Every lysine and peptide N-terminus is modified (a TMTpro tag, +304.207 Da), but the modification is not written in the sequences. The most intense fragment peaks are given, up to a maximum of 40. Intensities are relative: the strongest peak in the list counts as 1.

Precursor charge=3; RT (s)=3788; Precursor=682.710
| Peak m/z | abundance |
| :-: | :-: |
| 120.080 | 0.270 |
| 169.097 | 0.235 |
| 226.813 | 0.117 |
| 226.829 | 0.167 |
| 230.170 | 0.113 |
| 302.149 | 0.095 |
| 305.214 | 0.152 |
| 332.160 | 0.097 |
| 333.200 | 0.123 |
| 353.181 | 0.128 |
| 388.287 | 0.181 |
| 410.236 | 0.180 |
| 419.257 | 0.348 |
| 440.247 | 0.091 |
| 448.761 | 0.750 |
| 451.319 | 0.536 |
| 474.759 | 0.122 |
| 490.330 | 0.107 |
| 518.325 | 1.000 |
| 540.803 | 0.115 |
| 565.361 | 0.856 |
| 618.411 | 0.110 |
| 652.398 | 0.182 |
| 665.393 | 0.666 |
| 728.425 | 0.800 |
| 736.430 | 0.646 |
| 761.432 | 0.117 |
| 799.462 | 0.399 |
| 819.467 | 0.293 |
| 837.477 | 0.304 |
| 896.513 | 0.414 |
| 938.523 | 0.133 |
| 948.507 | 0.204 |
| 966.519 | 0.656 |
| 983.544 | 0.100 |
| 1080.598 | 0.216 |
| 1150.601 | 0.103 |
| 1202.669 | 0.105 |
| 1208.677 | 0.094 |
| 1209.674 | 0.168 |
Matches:
#1 NVFATEPSPAYNK [very strong]
Molecular formula: C81[13C]14H146N18[15N]4O27; Calculated mass: 2045.1079 Da; Cleavages seen: 12 of 12; Measured neutral mass: 2045.108 Da; Residues whose order the peaks leave open: none
Ion assignments:
518.325  b_2
565.361  y_2
728.425  y_3
448.761  y_5(2+)
665.393  b_3
966.519  b_6
736.430  b_4
451.319  y_1
896.513  y_5
799.462  y_4
419.257  b_1
837.477  b_5
819.467  b_5-H2O
120.080  imm. F
169.097  PA internal
1080.598  y_7
948.507  b_6-H2O
305.214  intact tag
938.523  a_6
353.181  PSPA internal
540.803  y_7(2+)
490.330  a_2
1150.601  b_8
983.544  y_6
332.160  PAY internal
440.247  y_5-NH3(2+)

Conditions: The sample was prepared from Bdellovibrio bacteriovorus HD100. Sample details: strain: HD100 and K-12 MG1655; material: cell pellet; genotype: wild type; medium: Ca/HEPES buffer. The protease used was trypsin. Instrument | Orbitrap Fusion Lumos.